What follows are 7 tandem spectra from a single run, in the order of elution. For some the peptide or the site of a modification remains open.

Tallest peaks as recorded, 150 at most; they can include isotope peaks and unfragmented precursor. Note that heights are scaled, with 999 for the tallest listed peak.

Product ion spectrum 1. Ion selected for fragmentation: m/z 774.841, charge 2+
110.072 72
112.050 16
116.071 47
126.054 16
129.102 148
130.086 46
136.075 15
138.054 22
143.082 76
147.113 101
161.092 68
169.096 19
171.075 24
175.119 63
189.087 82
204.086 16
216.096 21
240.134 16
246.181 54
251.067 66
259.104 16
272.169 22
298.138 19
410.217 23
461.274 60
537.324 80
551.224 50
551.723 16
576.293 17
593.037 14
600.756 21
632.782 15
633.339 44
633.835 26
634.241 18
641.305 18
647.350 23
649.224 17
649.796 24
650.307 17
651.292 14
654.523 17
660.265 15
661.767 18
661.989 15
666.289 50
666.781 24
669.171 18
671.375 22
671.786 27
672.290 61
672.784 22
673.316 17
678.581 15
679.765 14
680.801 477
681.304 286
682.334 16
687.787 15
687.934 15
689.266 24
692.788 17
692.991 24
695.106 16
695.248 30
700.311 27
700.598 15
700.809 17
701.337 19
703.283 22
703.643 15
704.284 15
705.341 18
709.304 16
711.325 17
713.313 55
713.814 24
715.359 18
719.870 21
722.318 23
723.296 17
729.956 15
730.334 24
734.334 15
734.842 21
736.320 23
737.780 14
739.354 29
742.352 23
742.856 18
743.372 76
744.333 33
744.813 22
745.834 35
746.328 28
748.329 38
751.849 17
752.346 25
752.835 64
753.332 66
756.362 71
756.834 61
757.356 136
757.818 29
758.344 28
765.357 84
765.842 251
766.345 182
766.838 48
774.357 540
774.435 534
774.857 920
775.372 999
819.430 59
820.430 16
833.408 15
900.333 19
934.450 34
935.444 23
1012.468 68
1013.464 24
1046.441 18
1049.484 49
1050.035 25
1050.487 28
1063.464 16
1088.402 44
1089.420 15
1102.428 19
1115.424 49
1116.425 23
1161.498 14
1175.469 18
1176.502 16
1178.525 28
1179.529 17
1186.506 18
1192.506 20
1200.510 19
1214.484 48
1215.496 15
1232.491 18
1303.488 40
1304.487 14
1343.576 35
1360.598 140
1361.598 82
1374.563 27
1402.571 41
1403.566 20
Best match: STPAEDDSP(+15.99)GDSQVK
Assignment confidence: outside chance
Measured neutral mass: 1547.667 Da
Assignments:
m/z 147.113: y1
m/z 246.181: y2
m/z 461.274: y4
m/z 576.293: y5
m/z 833.408: y8
m/z 1063.464: y10
m/z 1192.506: y11
m/z 1360.598: y13
m/z 680.801: y13^2
m/z 189.087: b2
m/z 1088.402: b11
m/z 1303.488: b13
m/z 1402.571: b14
m/z 129.102: y1-H2O
m/z 130.086: y1-NH3
m/z 1046.441: y10-NH3
m/z 1175.469: y11-NH3
m/z 1343.576: y13-NH3
m/z 671.786: y13-H2O^2
m/z 672.290: y13-NH3^2
m/z 722.318: y14-H2O^2
m/z 171.075: b2-H2O
m/z 161.092: a2
m/z 1374.563: a14
m/z 765.842: prec-H2O^2
m/z 298.138: int(PAE)
m/z 681.304: y13^2 M+1
m/z 766.345: prec-H2O^2 M+1
m/z 1304.487: b13 M+1
m/z 1361.598: y13 M+1
m/z 1403.566: b14 M+1

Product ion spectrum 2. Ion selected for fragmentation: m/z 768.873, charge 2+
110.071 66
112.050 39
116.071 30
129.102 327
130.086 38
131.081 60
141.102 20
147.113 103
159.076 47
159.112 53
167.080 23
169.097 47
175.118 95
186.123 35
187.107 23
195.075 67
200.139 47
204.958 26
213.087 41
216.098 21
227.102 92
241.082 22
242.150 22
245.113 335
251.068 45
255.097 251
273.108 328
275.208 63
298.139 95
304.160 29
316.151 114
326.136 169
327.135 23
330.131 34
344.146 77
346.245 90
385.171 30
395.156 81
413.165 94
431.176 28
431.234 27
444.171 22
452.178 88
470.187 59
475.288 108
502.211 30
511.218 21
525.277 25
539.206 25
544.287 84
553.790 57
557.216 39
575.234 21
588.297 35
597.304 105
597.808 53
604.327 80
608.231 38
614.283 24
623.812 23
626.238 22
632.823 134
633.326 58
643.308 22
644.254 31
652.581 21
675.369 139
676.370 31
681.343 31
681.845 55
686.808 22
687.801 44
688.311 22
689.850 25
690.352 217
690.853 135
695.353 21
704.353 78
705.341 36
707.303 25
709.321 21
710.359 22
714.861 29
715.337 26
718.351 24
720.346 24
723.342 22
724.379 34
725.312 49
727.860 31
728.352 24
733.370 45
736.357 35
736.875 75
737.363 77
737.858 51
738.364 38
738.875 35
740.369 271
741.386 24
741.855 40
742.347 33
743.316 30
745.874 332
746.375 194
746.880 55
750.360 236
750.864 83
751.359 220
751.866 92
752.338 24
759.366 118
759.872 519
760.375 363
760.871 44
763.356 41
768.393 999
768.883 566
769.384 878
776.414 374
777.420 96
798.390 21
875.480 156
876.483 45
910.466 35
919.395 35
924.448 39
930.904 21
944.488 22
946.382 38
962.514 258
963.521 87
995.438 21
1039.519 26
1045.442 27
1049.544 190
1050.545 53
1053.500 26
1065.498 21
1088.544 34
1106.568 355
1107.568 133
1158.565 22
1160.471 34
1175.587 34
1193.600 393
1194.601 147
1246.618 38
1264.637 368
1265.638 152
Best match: EE(+14.02)ASGSSVTAEEAKK
Assignment confidence: probable
Other candidates: E(+14.02)EASGSSVTAEEAKK (outside chance)
Too few site-determining ions to place the modification firmly.
Modified residues: methylation on E2 | Intensity explained: 50% | Backbone bonds with an ion: 14 of 14 | Measured neutral mass: 1535.731 Da | Order taken from the database: none
Assignments (first sequence):
m/z 147.113: y1
m/z 275.208: y2
m/z 346.245: y3
m/z 475.288: y4
m/z 604.327: y5
m/z 675.369: y6
m/z 776.414: y7
m/z 875.480: y8
m/z 962.514: y9
m/z 1049.544: y10
m/z 525.277: y10^2
m/z 1106.568: y11
m/z 553.790: y11^2
m/z 1193.600: y12
m/z 597.304: y12^2
m/z 1264.637: y13
m/z 632.823: y13^2
m/z 704.353: y14^2
m/z 273.108: b2
m/z 344.146: b3
m/z 431.176: b4
m/z 575.234: b6
m/z 129.102: y1-H2O
m/z 130.086: y1-NH3
m/z 1175.587: y12-H2O
m/z 588.297: y12-H2O^2
m/z 1246.618: y13-H2O
m/z 623.812: y13-H2O^2
m/z 695.353: y14-H2O^2
m/z 255.097: b2-H2O
m/z 326.136: b3-H2O
m/z 413.165: b4-H2O
m/z 470.187: b5-H2O
m/z 557.216: b6-H2O
m/z 644.254: b7-H2O
m/z 743.316: b8-H2O
m/z 686.808: b14-H2O^2
m/z 245.113: a2
m/z 316.151: a3
m/z 759.872: prec-H2O^2
m/z 131.081: int(AS-CO)
m/z 159.076: int(AS)
m/z 159.112: int(SV-CO)
m/z 169.097: int(SV-H2O)
m/z 187.107: int(SV)
m/z 200.139: int(AK)
m/z 216.098: int(ASG)
m/z 330.131: int(AEE)
m/z 597.808: y12^2 M+1
m/z 633.326: y13^2 M+1
m/z 676.370: y6 M+1
m/z 760.375: prec-H2O^2 M+1
m/z 760.871: prec-H2O^2 M+2
m/z 777.420: y7 M+1
m/z 876.483: y8 M+1
m/z 963.521: y9 M+1
m/z 1050.545: y10 M+1
m/z 1107.568: y11 M+1
m/z 1194.601: y12 M+1
m/z 1265.638: y13 M+1

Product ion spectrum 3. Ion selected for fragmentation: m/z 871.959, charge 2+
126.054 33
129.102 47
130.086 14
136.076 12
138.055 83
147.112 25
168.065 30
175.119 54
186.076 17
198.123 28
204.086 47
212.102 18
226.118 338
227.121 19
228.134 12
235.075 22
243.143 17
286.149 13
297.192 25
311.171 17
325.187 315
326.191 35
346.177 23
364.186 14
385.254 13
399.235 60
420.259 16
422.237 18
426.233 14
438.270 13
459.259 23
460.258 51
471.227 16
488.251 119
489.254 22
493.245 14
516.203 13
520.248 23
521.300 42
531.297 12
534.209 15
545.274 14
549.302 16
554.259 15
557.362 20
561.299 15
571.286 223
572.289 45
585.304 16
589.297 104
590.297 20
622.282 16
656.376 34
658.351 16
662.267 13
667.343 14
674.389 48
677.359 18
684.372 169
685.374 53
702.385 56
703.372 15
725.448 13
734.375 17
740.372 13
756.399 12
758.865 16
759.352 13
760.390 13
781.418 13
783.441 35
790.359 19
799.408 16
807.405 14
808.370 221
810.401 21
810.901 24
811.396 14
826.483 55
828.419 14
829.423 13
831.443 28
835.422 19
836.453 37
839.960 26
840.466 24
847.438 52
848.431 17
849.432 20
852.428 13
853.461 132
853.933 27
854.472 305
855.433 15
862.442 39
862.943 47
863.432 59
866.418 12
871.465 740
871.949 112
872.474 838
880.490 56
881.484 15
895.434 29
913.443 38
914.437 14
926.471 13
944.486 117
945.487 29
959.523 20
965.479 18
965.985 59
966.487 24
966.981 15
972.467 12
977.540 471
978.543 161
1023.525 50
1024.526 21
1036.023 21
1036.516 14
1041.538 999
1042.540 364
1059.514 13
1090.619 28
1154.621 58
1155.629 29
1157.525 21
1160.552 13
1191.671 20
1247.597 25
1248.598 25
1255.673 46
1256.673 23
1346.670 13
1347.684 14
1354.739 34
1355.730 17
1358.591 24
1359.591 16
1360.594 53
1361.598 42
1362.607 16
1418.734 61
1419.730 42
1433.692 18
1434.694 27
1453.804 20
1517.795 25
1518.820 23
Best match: PQVYTIPPPKEQM(+15.99)AK
Assignment confidence: secure
Modified residues: oxidation on M13 | Intensity explained: 53% | Backbone bonds with an ion: 10 of 14 | Measured neutral mass: 1741.903 Da | Termini: one end was not made by the enzyme | Order taken from the database: P1-Q2, P9-K10, Q12-A14
Assignments:
m/z 147.112: y1
m/z 493.245: y4
m/z 622.282: y5
m/z 847.438: y7
m/z 944.486: y8
m/z 1041.538: y9
m/z 1154.621: y10
m/z 1255.673: y11
m/z 1418.734: y12
m/z 1517.795: y13
m/z 226.118: b2
m/z 325.187: b3
m/z 488.251: b4
m/z 589.297: b5
m/z 702.385: b6
m/z 129.102: y1-H2O
m/z 130.086: y1-NH3
m/z 783.441: y7-CH4SO
m/z 880.490: y8-CH4SO
m/z 926.471: y8-H2O
m/z 977.540: y9-CH4SO
m/z 1023.525: y9-H2O
m/z 1090.619: y10-CH4SO
m/z 1191.671: y11-CH4SO
m/z 1354.739: y12-CH4SO
m/z 1453.804: y13-CH4SO
m/z 471.227: b4-NH3
m/z 571.286: b5-H2O
m/z 684.372: b6-H2O
m/z 781.418: b7-H2O
m/z 198.123: a2
m/z 297.192: a3
m/z 460.258: a4
m/z 561.299: a5
m/z 674.389: a6
m/z 839.960: prec-CH4SO^2
m/z 862.943: prec-H2O^2
m/z 228.134: int(QV)
m/z 346.177: int(VYT-H2O)
m/z 364.186: int(VYT)
m/z 420.259: int(PPPK)
m/z 549.302: int(PPPKE)
m/z 677.359: int(PPPKEQ)
m/z 136.076: immonium Y
m/z 227.121: b2 M+1
m/z 326.191: b3 M+1
m/z 489.254: b4 M+1
m/z 572.289: b5-H2O M+1
m/z 590.297: b5 M+1
m/z 685.374: b6-H2O M+1
m/z 840.466: prec-CH4SO^2 M+1
m/z 945.487: y8 M+1
m/z 978.543: y9-CH4SO M+1
m/z 1024.526: y9-H2O M+1
m/z 1042.540: y9 M+1
m/z 1155.629: y10 M+1
m/z 1256.673: y11 M+1
m/z 1419.730: y12 M+1

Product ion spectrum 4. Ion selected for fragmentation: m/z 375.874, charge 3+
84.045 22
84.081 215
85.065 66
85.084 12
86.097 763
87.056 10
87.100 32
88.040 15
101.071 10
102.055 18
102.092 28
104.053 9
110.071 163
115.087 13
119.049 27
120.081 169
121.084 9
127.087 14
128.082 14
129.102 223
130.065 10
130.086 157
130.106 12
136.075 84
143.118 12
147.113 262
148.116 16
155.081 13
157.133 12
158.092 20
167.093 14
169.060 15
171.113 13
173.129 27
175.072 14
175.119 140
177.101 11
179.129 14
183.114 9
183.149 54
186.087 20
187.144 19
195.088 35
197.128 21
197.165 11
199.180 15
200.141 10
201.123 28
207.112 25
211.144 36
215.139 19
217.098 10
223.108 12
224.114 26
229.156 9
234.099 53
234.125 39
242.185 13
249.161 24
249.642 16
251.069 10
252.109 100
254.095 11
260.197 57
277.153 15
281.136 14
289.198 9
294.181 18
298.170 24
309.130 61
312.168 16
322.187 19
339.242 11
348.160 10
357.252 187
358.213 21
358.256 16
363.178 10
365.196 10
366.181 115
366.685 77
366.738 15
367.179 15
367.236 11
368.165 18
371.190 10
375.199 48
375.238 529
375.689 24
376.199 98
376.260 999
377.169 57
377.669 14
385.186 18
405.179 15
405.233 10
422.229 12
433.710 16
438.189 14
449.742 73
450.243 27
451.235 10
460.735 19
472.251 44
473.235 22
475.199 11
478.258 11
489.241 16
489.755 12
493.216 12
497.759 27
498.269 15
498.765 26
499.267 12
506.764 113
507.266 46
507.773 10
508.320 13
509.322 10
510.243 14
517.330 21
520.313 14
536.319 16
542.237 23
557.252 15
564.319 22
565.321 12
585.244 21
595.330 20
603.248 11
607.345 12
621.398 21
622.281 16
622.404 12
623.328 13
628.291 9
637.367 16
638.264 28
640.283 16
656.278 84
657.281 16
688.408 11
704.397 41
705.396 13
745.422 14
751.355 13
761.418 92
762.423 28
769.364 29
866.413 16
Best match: none found
Measured neutral mass: 1124.600 Da

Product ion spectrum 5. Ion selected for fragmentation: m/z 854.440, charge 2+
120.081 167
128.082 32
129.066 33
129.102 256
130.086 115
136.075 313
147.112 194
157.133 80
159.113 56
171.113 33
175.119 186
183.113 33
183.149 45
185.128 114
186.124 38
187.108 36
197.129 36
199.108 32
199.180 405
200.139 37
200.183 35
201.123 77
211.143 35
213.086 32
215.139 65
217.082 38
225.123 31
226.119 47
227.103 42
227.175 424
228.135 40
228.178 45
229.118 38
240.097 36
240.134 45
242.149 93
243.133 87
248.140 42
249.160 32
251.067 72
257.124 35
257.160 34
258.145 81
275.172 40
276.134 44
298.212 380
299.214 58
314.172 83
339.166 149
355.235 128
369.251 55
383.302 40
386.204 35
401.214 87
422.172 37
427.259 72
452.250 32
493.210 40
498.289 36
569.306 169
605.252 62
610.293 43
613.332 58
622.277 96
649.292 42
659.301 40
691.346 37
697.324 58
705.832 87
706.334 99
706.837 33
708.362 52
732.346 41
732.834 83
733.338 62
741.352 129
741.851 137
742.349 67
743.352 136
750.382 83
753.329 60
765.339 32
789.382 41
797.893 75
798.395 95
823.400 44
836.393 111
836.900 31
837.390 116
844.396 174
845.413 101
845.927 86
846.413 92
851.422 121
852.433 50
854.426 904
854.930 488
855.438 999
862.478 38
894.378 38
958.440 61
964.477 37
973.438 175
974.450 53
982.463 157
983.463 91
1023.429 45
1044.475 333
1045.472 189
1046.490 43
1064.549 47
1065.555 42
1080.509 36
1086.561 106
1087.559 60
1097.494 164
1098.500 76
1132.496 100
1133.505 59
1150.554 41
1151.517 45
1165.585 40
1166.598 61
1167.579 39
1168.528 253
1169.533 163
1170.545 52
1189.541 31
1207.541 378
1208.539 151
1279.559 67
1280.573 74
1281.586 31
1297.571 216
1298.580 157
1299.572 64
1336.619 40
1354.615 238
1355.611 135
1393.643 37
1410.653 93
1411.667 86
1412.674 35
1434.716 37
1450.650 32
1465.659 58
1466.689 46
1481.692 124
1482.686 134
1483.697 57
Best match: ILALEADMTKW(+31.99)EQK
Assignment confidence: probable
Modified residues: dioxidation on W11 | Intensity explained: 38% | Backbone bonds with an ion: 12 of 13 | Measured neutral mass: 1706.865 Da | Order taken from the database: W11-E12
Assignments:
m/z 147.112: y1
m/z 275.172: y2
m/z 622.277: y4
m/z 750.382: y5
m/z 851.422: y6
m/z 982.463: y7
m/z 1097.494: y8
m/z 1168.528: y9
m/z 1297.571: y10
m/z 649.292: y10^2
m/z 1410.653: y11
m/z 705.832: y11^2
m/z 1481.692: y12
m/z 741.352: y12^2
m/z 797.893: y13^2
m/z 227.175: b2
m/z 298.212: b3
m/z 129.102: y1-H2O
m/z 130.086: y1-NH3
m/z 257.160: y2-H2O
m/z 258.145: y2-NH3
m/z 386.204: y3-H2O
m/z 605.252: y4-NH3
m/z 1279.559: y10-H2O
m/z 697.324: y11-NH3^2
m/z 732.346: y12-H2O^2
m/z 732.834: y12-NH3^2
m/z 789.382: y13-NH3^2
m/z 199.180: a2
m/z 845.927: prec-NH3^2
m/z 314.172: int(ALE)
m/z 200.183: a2 M+1
m/z 228.178: b2 M+1
m/z 299.214: b3 M+1
m/z 706.334: y11^2 M+1
m/z 706.837: y11^2 M+2
m/z 733.338: y12-NH3^2 M+1
m/z 741.851: y12^2 M+1
m/z 742.349: y12^2 M+2
m/z 798.395: y13^2 M+1
m/z 983.463: y7 M+1
m/z 1098.500: y8 M+1
m/z 1169.533: y9 M+1
m/z 1170.545: y9 M+2
m/z 1280.573: y10-H2O M+1
m/z 1281.586: y10-H2O M+2
m/z 1298.580: y10 M+1
m/z 1299.572: y10 M+2
m/z 1411.667: y11 M+1
m/z 1412.674: y11 M+2
m/z 1482.686: y12 M+1
m/z 1483.697: y12 M+2

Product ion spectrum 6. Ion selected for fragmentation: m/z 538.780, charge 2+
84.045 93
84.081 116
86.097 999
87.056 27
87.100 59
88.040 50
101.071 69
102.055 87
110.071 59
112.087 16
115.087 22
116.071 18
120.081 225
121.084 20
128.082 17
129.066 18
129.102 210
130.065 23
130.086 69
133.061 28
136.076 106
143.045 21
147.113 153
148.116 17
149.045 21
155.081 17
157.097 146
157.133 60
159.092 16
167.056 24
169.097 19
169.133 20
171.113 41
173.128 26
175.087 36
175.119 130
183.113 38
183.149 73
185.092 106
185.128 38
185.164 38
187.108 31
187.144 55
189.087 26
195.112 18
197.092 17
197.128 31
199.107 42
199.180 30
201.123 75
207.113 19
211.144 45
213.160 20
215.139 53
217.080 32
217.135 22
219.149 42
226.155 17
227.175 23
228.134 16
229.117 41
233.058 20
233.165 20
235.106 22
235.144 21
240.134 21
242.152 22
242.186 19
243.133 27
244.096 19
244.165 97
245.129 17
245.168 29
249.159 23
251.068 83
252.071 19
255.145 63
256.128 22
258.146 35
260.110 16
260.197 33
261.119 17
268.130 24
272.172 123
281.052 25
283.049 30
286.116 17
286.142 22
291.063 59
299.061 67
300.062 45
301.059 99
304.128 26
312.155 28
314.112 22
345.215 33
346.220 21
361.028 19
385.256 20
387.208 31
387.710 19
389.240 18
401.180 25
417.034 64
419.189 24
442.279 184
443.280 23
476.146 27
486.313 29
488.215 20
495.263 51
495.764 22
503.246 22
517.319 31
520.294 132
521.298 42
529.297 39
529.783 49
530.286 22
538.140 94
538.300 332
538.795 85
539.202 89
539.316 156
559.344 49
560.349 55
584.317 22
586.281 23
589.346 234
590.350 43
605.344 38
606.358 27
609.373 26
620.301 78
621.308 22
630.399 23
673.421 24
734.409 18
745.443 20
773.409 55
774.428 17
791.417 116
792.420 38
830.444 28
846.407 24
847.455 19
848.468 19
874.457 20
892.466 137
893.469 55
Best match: SPTW(+15.99)FGIPR
Assignment confidence: favoured
Measured neutral mass: 1075.545 Da
Assignments:
m/z 175.119: y1
m/z 272.172: y2
m/z 385.256: y3
m/z 442.279: y4
m/z 589.346: y5
m/z 791.417: y6
m/z 892.466: y7
m/z 495.263: y8^2
m/z 185.092: b2
m/z 286.142: b3
m/z 488.215: b4
m/z 255.145: y2-NH3
m/z 874.457: y7-H2O
m/z 268.130: b3-H2O
m/z 157.097: a2
m/z 258.146: a3
m/z 171.113: int(GI)
m/z 183.149: int(IP-CO)
m/z 199.107: int(PT)
m/z 211.144: int(IP)
m/z 286.116: int(TW(+15.99)-H2O)
m/z 304.128: int(TW(+15.99))
m/z 401.180: int(PTW(+15.99))
m/z 86.097: immonium L/I
m/z 112.087: immonium R-NH3
m/z 120.081: immonium F
m/z 159.092: immonium W
m/z 87.100: immonium L/I M+1
m/z 121.084: immonium F M+1
m/z 443.280: y4 M+1
m/z 495.764: y8^2 M+1
m/z 590.350: y5 M+1
m/z 792.420: y6 M+1
m/z 893.469: y7 M+1

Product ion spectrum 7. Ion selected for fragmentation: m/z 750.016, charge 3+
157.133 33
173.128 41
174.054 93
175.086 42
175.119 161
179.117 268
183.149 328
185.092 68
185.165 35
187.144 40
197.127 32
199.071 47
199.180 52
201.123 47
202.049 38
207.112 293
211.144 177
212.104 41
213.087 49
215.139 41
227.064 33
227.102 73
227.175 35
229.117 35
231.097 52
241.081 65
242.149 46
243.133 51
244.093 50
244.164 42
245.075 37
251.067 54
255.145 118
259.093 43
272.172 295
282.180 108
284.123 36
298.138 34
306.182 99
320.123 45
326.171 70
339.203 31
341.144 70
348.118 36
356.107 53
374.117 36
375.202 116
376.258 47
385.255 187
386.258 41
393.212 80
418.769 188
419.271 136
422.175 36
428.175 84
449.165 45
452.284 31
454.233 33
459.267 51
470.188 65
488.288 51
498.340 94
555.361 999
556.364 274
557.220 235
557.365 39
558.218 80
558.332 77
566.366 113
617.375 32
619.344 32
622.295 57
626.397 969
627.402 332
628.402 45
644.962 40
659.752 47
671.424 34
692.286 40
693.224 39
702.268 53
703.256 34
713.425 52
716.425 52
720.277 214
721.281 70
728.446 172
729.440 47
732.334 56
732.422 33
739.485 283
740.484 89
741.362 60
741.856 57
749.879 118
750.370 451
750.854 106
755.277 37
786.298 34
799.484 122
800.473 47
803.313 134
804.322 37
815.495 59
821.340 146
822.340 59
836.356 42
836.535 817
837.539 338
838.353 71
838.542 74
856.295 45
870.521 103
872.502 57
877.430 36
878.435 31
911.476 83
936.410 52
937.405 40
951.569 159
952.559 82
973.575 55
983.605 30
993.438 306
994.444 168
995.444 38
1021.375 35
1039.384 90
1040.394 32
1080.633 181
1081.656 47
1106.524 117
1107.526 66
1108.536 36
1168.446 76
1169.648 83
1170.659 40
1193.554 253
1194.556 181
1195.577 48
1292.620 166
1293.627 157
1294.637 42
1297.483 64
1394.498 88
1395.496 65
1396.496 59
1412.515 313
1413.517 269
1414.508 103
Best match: SPNEEYTW(+31.99)EEDPLAGIIPR
Assignment confidence: probable
Modified residues: dioxidation on W8 | Intensity explained: 58% | Backbone bonds with an ion: 15 of 18 | Measured neutral mass: 2247.026 Da | Order taken from the database: S1-P2, N3-E4, W8-E9
Assignments:
m/z 175.119: y1
m/z 272.172: y2
m/z 385.255: y3
m/z 498.340: y4
m/z 555.361: y5
m/z 626.397: y6
m/z 739.485: y7
m/z 836.535: y8
m/z 418.769: y8^2
m/z 951.569: y9
m/z 185.092: b2
m/z 428.175: b4
m/z 557.220: b5
m/z 720.277: b6
m/z 821.340: b7
m/z 1168.446: b9
m/z 1297.483: b10
m/z 1412.515: b11
m/z 255.145: y2-NH3
m/z 702.268: b6-H2O
m/z 703.256: b6-NH3
m/z 803.313: b7-H2O
m/z 1394.498: b11-H2O
m/z 692.286: a6
m/z 183.149: int(PL-CO)
m/z 199.180: int(II-CO)
m/z 211.144: int(PL)
m/z 212.104: int(PN)
m/z 213.087: int(DP)
m/z 227.064: int(ED-H2O)
m/z 227.175: int(II)
m/z 231.097: int(EE-CO)
m/z 241.081: int(EE-H2O)
m/z 242.149: int(LAG)
m/z 244.093: int(NE)
m/z 245.075: int(ED)
m/z 259.093: int(EE)
m/z 282.180: int(PLA)
m/z 320.123: int(TW(+31.99))
m/z 326.171: int(DPL)
m/z 339.203: int(PLAG)
m/z 341.144: int(PNE)
m/z 348.118: int(W(+31.99)E)
m/z 356.107: int(EED-H2O)
m/z 374.117: int(EED)
m/z 449.165: int(TW(+31.99)E)
m/z 452.284: int(PLAGI)
m/z 470.188: int(PNEE)
m/z 386.258: y3 M+1
m/z 419.271: y8^2 M+1
m/z 556.364: y5 M+1
m/z 557.365: y5 M+2
m/z 627.402: y6 M+1
m/z 628.402: y6 M+2
m/z 721.281: b6 M+1
m/z 740.484: y7 M+1
m/z 804.322: b7-H2O M+1
m/z 822.340: b7 M+1
m/z 837.539: y8 M+1
m/z 838.542: y8 M+2
m/z 1395.496: b11-H2O M+1
m/z 1396.496: b11-H2O M+2
m/z 1413.517: b11 M+1

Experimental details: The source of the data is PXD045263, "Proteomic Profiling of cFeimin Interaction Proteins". Species: Homo sapiens. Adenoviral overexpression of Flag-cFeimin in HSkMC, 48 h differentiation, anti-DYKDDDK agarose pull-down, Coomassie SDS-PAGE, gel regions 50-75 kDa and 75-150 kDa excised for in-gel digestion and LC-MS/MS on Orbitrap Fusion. Protease used: trypsin. Instrument: Orbitrap Fusion; fragmentation: HCD.